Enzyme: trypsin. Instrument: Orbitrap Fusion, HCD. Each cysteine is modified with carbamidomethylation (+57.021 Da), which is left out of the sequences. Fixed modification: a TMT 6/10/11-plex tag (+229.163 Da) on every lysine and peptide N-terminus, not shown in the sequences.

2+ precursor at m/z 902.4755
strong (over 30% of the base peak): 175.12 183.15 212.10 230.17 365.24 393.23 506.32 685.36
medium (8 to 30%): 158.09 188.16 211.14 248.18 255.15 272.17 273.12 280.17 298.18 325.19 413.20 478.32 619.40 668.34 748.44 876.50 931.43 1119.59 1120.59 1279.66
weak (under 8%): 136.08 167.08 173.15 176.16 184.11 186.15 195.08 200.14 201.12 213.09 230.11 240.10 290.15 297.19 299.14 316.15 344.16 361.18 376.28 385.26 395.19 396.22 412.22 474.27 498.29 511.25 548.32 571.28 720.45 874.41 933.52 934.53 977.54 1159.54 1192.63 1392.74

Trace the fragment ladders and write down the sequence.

The uncharged mass of the precursor at m/z 902.4755 (2+) is 1802.936 Da.

y series read C-terminus first; origin at water plus a proton (19.018):
y1 175.12: +156.10 = R
y2 290.15: +115.03 = D
y3 361.18: +71.03 = A
y4 474.27: +113.09 = L/I
y6 685.36: +211.09 = possibly N + P
The last y ion falls 1118.58 short of MH+, which corresponds to an unresolved gap

In the b series, reading runs from the N-terminus and begins at a proton (1.007):
b1 393.23: +392.22 = Y with the terminal +229.16
b2 506.32: +113.09 = L/I
b3 619.40: +113.08 = L/I
b4 748.44: +129.04 = E
b5 876.50: +128.06 = Q
b6 933.52: +57.02 = G
b(n) 1119.59: +186.07 = possibly W, or A + D, or E + G

From these steps alone: YLLEQG[gap 186.07][gap 211.09]LADR. Read L as L or I.

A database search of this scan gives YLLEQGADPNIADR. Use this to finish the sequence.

AD weighs 186.064, for the gap of 186.07.
PN weighs 211.096, for the gap of 211.09.
Peptide mass: 1802.937 Da (calculated).

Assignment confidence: near certain, 99%
Marked peaks:
imm Y 136.08
y1-NH3 158.09
y1 175.12
int. PN-CO 184.11
int. PN 212.10
int. DP 213.09
tag ion 230.17
y2-NH3 273.12
y2 290.15
int. PNI 325.19
y3-NH3 344.16
y3 361.18
a1 365.24
b1 393.23
int. PNIA 396.22
y4 474.27
a2 478.32
b2 506.32
int. PNIAD 511.25
y5-NH3 571.28
b3 619.40
y6-NH3 668.34
y6 685.36
a4 720.45
b4 748.44
b5 876.50
b6 933.52
b6 M+1 934.53
b8 1119.59